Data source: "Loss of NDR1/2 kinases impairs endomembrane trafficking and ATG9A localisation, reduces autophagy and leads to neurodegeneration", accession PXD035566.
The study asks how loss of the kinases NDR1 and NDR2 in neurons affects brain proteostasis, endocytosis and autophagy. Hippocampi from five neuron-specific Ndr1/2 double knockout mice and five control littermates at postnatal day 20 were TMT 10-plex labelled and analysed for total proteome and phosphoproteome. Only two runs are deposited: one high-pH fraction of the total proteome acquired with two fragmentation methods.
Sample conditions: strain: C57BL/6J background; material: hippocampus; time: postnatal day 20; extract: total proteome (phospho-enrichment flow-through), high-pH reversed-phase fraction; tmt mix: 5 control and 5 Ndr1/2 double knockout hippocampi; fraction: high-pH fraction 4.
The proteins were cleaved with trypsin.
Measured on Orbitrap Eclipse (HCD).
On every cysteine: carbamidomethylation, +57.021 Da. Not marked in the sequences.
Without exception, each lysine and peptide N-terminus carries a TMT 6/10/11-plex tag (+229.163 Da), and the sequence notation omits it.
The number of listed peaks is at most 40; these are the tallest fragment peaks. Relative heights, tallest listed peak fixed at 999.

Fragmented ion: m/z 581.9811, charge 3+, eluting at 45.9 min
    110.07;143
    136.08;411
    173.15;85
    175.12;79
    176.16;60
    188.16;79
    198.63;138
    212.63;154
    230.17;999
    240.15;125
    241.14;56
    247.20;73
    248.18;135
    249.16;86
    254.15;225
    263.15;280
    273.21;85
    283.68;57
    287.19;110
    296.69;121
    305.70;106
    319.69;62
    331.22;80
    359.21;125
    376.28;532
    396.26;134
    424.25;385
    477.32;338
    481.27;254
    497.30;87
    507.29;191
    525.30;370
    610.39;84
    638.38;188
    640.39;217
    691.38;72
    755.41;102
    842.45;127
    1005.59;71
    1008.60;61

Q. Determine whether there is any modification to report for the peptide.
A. Modifications to report: none.

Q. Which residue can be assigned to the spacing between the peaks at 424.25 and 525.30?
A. Between the peaks lies a gap of 101.05, matching threonine (T), for which the residue mass is 101.05.

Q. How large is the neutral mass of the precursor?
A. The m/z less the proton mass (1.00728), all multiplied by 3, is 1742.921 Da.

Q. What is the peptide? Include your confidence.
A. GHTLYTSDYTK, 99%

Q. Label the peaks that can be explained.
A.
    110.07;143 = Imm-H
    136.08;411 = Imm-Y
    173.15;85 = ?
    175.12;79 = ?
    176.16;60 = ?
    188.16;79 = ?
    198.63;138 = ?
    212.63;154 = b(2)^2+
    230.17;999 = cleaved tag
    240.15;125 = ?
    241.14;56 = ?
    247.20;73 = ?
    248.18;135 = ?
    249.16;86 = ?
    254.15;225 = b(3)-H2O^2+
    263.15;280 = b(3)^2+
    273.21;85 = ?
    283.68;57 = ?
    287.19;110 = b(1)
    296.69;121 = ?
    305.70;106 = ?
    319.69;62 = b(4)^2+
    331.22;80 = ?
    359.21;125 = ?
    376.28;532 = y(1)
    396.26;134 = a(2)
    424.25;385 = b(2)
    477.32;338 = y(2)
    481.27;254 = ?
    497.30;87 = a(3)
    507.29;191 = b(3)-H2O
    525.30;370 = b(3)
    610.39;84 = a(4)
    638.38;188 = b(4)
    640.39;217 = y(3)
    691.38;72 = ?
    755.41;102 = y(4)
    842.45;127 = y(5)
    1005.59;71 = ?
    1008.60;61 = ?

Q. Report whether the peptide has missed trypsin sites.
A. No.

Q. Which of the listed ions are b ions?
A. b1, b2, b3 and b4.